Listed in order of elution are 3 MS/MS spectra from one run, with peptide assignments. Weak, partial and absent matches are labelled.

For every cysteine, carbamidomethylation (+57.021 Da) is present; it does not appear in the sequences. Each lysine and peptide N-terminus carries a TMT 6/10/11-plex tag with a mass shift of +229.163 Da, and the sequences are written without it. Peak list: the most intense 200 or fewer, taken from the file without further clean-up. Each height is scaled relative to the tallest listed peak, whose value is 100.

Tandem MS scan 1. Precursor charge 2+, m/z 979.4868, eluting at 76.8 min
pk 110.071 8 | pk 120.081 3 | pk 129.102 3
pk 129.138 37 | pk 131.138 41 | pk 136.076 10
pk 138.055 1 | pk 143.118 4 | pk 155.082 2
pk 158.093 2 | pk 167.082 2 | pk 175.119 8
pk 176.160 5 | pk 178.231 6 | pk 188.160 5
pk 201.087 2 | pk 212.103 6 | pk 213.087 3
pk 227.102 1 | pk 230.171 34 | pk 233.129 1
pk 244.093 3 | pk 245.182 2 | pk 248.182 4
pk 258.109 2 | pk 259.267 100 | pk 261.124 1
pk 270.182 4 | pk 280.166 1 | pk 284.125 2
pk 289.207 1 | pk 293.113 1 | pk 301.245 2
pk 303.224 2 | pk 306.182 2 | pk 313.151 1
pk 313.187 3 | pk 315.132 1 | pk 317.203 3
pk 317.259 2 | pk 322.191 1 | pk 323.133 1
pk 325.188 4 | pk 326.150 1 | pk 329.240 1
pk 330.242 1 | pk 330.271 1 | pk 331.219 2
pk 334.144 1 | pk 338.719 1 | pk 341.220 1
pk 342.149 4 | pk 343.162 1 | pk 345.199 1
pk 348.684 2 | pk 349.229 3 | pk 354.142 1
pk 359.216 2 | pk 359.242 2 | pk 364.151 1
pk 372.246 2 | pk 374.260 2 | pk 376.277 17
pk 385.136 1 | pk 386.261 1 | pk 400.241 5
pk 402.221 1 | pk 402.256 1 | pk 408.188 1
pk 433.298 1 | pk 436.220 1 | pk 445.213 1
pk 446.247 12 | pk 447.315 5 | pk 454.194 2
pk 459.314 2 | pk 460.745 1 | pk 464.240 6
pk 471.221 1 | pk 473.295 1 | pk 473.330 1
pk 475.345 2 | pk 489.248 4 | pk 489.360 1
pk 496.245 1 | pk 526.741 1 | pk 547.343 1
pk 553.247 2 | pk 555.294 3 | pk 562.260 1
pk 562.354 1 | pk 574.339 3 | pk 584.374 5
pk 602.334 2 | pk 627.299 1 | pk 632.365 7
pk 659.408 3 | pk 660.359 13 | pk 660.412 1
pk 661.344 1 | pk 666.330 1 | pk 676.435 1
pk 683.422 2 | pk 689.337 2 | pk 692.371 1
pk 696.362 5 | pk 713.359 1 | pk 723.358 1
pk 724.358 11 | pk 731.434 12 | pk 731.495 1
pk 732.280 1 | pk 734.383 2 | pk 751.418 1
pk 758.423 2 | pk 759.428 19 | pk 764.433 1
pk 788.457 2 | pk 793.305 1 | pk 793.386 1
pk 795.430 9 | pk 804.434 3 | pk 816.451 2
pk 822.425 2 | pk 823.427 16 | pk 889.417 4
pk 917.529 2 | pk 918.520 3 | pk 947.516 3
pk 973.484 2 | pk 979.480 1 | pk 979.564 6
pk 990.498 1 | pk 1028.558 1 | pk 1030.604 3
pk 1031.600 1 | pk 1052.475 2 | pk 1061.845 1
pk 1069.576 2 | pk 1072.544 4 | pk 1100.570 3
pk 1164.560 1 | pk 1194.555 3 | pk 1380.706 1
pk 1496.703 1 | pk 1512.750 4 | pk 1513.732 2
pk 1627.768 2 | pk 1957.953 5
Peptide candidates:
1. TN[Deamidated]NEAEYAALYEAIR (prob. 75%)
Measured neutral mass: 1956.959 Da
Matched peaks:
ion	m/z
tag reporter	129.14
tag reporter	131.14
imm(Y)	136.08
y1-NH3	158.09
y1	175.12
cleaved tag	230.17
a1	303.22
b1	331.22
y3	359.24
b2	446.25
b4	689.34
y6	764.43
b6	889.42
b7	1052.48
y9	1069.58
b9	1194.56
y12-H2O	1380.71
y13	1512.75
y14	1627.77

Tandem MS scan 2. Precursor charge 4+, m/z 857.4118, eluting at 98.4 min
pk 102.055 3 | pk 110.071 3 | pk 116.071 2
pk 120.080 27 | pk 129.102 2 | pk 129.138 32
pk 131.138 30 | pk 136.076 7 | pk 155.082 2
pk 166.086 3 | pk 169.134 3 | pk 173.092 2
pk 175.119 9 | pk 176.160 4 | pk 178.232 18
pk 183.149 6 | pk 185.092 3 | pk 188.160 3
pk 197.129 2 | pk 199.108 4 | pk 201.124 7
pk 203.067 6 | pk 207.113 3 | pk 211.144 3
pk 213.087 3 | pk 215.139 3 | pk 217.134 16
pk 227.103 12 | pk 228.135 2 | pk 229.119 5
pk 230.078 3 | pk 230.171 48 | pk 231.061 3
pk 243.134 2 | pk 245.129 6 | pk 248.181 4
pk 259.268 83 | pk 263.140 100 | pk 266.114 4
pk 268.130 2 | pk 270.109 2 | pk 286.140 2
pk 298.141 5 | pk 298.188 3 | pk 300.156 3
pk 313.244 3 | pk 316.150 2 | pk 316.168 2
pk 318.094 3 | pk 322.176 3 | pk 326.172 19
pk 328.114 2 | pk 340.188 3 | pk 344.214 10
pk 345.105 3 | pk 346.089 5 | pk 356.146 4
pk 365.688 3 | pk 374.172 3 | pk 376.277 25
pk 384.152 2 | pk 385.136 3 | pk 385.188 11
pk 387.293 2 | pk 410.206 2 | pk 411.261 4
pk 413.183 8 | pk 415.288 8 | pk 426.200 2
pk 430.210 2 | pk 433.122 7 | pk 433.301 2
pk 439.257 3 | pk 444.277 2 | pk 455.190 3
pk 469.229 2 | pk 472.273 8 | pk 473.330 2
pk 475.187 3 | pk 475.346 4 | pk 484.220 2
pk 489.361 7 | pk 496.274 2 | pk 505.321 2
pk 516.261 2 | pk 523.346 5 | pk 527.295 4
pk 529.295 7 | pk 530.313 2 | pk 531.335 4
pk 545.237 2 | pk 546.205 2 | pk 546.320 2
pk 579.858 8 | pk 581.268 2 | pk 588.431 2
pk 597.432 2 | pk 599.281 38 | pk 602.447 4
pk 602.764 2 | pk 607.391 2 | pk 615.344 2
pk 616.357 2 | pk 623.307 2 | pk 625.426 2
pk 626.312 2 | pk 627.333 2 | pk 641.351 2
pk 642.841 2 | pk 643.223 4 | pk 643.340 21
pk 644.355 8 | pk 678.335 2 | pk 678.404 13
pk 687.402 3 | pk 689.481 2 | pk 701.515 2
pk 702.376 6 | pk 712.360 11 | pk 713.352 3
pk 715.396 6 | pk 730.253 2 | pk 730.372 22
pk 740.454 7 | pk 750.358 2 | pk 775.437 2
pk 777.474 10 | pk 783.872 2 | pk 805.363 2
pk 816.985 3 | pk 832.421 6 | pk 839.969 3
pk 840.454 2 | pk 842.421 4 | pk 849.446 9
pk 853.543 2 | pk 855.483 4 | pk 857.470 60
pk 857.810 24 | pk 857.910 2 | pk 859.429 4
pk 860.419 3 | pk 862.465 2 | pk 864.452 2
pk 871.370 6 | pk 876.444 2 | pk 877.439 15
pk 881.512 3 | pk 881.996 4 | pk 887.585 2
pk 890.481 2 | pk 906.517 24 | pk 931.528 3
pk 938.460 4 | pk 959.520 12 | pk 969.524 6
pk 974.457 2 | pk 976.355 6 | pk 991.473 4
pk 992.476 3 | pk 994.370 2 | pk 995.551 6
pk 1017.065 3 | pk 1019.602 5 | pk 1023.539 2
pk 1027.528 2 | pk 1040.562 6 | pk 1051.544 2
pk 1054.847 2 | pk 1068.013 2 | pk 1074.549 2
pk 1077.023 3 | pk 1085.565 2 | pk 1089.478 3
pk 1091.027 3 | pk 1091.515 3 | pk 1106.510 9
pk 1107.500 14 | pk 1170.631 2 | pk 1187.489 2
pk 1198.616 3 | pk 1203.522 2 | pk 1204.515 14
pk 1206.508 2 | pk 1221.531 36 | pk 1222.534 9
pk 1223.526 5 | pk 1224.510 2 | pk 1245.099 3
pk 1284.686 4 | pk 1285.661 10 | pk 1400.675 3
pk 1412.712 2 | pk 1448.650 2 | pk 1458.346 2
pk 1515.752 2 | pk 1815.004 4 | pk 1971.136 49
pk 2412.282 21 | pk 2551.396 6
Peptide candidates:
1. NQGNSFNDDPFANDGKPIDISDDDLPF as its M+1 isotope (prob. 85%)
Mods: only the fixed ones
Measured neutral mass: 3425.618 Da (M+1 peak)
Matched peaks:
ion	m/z
imm(F)	120.08
tag reporter	129.14
tag reporter	131.14
y1	166.09
cleaved tag	230.17
y2-H2O	245.13
y2	263.14
int(DIS-H2O)	298.14
int(DIS)	316.15
int(PFA)	316.17
int(SDD)	318.09
int(PID)	326.17
int(DDP)	328.11
b1	344.21
int(NDD)	345.11
int(DDD)	346.09
int(PFAN)	430.21
int(SDDD)	433.12
int(PIDI)	439.26
a2	444.28
b2	472.27
int(DDPF)	475.19
b3	529.30
int(DGK)	530.31
int(PFAND)	545.24
a4	615.34
int(GKPI)	625.43
b4-NH3	626.31
b4	643.34
int(NDGK)	644.36
a5	702.38
b5-H2O	712.36
b5	730.37
a6	849.45
b6-H2O	859.43
b6-NH3	860.42
b6	877.44
b7-NH3	974.46
b8-NH3	1089.48
b8	1106.51
b9-H2O	1203.52
b9-NH3	1204.52
b9	1221.53
b9 iso1	1222.53

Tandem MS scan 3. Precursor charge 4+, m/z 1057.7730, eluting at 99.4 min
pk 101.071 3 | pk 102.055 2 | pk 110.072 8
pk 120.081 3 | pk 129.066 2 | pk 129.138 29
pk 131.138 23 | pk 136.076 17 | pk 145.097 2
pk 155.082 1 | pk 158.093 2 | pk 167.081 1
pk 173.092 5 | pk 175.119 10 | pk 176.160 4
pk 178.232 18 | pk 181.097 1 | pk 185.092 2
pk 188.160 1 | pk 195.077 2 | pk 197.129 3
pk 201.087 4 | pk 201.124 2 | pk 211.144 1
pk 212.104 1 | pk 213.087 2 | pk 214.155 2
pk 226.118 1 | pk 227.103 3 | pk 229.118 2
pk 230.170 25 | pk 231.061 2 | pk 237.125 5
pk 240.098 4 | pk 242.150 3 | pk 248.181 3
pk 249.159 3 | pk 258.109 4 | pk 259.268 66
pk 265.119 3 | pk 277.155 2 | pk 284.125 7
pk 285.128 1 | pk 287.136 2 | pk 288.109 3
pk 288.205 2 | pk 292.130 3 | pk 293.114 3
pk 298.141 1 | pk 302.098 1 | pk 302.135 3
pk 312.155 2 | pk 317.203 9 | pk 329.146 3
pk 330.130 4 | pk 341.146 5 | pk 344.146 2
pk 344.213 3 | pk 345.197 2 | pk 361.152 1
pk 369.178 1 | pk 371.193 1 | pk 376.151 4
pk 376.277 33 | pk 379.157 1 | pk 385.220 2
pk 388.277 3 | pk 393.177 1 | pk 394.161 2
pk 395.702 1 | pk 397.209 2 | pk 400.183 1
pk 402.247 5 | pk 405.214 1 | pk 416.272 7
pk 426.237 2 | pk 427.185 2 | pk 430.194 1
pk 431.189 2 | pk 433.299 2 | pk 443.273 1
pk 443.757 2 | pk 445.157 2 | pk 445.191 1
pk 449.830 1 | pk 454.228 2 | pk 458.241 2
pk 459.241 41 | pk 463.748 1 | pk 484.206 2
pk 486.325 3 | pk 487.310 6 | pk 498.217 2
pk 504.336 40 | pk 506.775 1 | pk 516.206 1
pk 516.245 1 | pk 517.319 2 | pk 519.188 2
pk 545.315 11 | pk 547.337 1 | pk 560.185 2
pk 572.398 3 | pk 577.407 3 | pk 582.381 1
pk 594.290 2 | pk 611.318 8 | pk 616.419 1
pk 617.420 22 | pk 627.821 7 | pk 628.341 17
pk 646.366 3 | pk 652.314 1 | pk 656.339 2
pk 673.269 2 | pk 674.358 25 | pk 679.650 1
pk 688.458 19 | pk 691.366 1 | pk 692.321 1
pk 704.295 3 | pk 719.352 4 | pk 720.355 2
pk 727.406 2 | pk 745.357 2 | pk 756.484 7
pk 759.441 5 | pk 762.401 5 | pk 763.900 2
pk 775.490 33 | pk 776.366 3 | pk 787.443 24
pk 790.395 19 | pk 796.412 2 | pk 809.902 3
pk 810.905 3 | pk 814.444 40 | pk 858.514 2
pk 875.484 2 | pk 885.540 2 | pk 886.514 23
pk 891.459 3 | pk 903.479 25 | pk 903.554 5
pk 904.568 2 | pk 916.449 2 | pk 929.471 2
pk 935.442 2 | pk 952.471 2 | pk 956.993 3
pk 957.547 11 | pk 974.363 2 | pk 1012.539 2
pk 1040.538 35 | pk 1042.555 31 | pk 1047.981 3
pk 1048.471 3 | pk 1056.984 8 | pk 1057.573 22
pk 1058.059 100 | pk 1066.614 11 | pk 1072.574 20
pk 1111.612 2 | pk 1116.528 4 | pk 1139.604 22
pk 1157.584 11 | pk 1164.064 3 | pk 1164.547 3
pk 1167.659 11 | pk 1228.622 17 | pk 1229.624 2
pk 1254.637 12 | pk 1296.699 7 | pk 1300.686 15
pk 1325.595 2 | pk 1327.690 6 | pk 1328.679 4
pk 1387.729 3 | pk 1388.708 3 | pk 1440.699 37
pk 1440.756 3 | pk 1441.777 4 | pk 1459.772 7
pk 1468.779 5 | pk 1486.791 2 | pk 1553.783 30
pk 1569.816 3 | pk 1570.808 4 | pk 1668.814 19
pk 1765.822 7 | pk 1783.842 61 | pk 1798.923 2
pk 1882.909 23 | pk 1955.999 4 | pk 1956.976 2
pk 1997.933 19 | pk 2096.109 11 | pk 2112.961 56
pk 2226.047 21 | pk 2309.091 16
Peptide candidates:
1. NDPYALHVN[Deamidated]GEIDDVDDITAEQLYETYQSAIQK as its M+1 isotope (prob. 90%)
Mods: deamidation on N9
Measured neutral mass: 4227.063 Da (M+1 peak)
Matched peaks:
ion	m/z
imm(Q)	101.07
imm(E)	102.06
imm(H)	110.07
tag reporter	129.14
tag reporter	131.14
imm(Y)	136.08
int(TA-CO)	145.10
int(TA-H2O)	155.08
int(TA)	173.09
int(DP-CO)	185.09
int(AE)	201.09
int(ID-CO)	201.12
int(DP)	213.09
int(QL-CO)	214.16
int(ID)	229.12
cleaved tag	230.17
int(DD)	231.06
int(TY-CO)	237.13
int(EQ-H2O)	240.10
int(QL)	242.15
int(LY-CO)	249.16
int(EQ)	258.11
int(TY)	265.12
int(LY)	277.16
int(TAE-H2O)	284.13
int(TAE-H2O) iso1	285.13
int(QSA)	287.14
int(YQ)	292.13
int(YE)	293.11
int(N[Deamidated]GE)	302.10
int(TAE)	302.14
int(AEQ)	329.15
int(DDV)	330.13
int(IDD)	344.15
b1	344.21
int(EQL)	371.19
int(DPY)	376.15
y1	376.28
int(TYQ)	393.18
int(YET)	394.16
int(QLY)	405.21
int(TAEQ)	430.19
y6-H2O^2+	443.27
int(DDVD)	445.16
int(DDIT)	445.19
b2	459.24
y2-H2O	486.33
y2-NH3	487.31
y2	504.34
y3	617.42
b9^2+	627.82
y4	688.46
a4	691.37
b4	719.35
b4 iso1	720.36
a5	762.40
y5	775.49
b5	790.40
a6	875.48
y6-H2O	885.54
y6-NH3	886.51
b6	903.48
y6	903.55
a7	1012.54
b7	1040.54
b17-H2O^2+	1047.98
y7	1066.61
a8	1111.61
b8	1139.60
y8	1167.66
b9	1254.64
y9	1296.70
b11	1440.70
y10	1459.77
b12	1553.78
b13	1668.81
b14-H2O	1765.82
b14	1783.84
b15	1882.91
b16	1997.93
b17	2112.96
b18	2226.05
b19-H2O	2309.09

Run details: Sample species: Bacillus subtilis PY79. The sample: strain: PY79; material: mature spores; extract: high pH reversed-phase peptide fraction; fraction: 2. Digestion of the proteins employed trypsin. Note that the instrument was Orbitrap Fusion.